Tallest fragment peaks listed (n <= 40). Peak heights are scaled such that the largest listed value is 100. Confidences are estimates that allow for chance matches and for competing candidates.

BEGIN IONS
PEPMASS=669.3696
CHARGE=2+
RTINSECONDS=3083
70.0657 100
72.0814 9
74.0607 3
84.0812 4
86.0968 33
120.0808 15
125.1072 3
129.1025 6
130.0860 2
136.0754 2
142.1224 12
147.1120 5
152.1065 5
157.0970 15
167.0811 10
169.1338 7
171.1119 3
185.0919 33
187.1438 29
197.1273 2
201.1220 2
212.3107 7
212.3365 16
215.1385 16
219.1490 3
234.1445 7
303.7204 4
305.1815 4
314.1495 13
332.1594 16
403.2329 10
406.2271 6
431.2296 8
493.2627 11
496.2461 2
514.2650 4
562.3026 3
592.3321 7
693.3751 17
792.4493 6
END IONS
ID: LTPSFVTVSTASK
Conf.: 99%
Elemental formula: C60H100N14O20
Calculated mass: 1336.7238 Da
Precursor error: +0.6 ppm
Intensity explained: 83%
Bonds covered: 9 of 12
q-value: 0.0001
Measured neutral mass: 1336.725 Da
Peak annotations: [(147.1120, "y1"), (234.1445, "y2"), (305.1815, "y3"), (406.2271, "y4"), (493.2627, "y5"), (592.3321, "y6"), (693.3751, "y7"), (792.4493, "y8"), (562.3026, "y11++"), (215.1385, "b2"), (129.1025, "y1-H2O"), (130.0860, "y1-NH3"), (197.1273, "b2-H2O"), (187.1438, "a2"), (157.0970, "int PS-CO"), (167.0811, "int PS-H2O"), (185.0919, "int PS"), (201.1220, "int VT"), (314.1495, "int PSF-H2O"), (332.1594, "int PSF"), (431.2296, "int PSFV"), (70.0657, "imm. P"), (72.0814, "imm. V"), (74.0607, "imm. T"), (84.0812, "imm. K-NH3"), (86.0968, "imm. L/I"), (120.0808, "imm. F")]

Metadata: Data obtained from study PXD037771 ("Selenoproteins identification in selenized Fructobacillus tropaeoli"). Sampled organism(s): Fructobacillus tropaeoli. Cleavage enzyme: trypsin. Which instrument and fragmentation? Q Exactive HF and HCD.